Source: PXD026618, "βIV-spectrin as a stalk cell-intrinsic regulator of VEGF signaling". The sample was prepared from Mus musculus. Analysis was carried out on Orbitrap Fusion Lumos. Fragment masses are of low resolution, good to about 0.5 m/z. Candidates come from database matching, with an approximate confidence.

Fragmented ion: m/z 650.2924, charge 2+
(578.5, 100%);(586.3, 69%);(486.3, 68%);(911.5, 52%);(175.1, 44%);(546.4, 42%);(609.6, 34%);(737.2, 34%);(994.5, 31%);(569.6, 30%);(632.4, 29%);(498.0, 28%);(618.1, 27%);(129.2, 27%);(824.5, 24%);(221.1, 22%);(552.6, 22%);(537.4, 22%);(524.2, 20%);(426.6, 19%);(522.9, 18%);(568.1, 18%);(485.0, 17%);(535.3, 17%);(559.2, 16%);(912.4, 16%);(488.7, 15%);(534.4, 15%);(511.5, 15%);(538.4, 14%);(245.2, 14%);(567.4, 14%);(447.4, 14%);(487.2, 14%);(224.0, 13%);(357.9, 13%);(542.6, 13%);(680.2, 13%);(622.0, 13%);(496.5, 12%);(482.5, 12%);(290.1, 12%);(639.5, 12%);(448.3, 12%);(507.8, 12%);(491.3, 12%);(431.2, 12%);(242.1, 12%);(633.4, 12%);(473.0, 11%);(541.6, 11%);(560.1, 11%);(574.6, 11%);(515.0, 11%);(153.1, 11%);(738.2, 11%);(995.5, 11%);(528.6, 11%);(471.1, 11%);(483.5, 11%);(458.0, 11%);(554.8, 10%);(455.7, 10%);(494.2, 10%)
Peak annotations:
175.1,y1 +R
290.1,y2 +D
486.3,y4 +PV
680.2,y6 +GH
737.2,y7 +G
824.5,y8 +S
911.5,y9 +S
578.5,y11²⁺ +PM(+15.99)
622.0,y12²⁺ +S
242.1,b3 +GSP
487.2,y4+i
738.2,y7+i
912.4,y9+i
Matches:
- GSPM(+15.99)SSGGHPVDR - very strong
Modifications: oxidation on M4 | Molecular formula: C51H82N18O20S | Calculated mass: 1298.5673 Da | Bonds covered: 10 of 12 | Protein match: Uncharacterized protein FLJ45252 homolog (Q6PIU9) | Organism: Mus musculus | Neutral mass: 1298.570 Da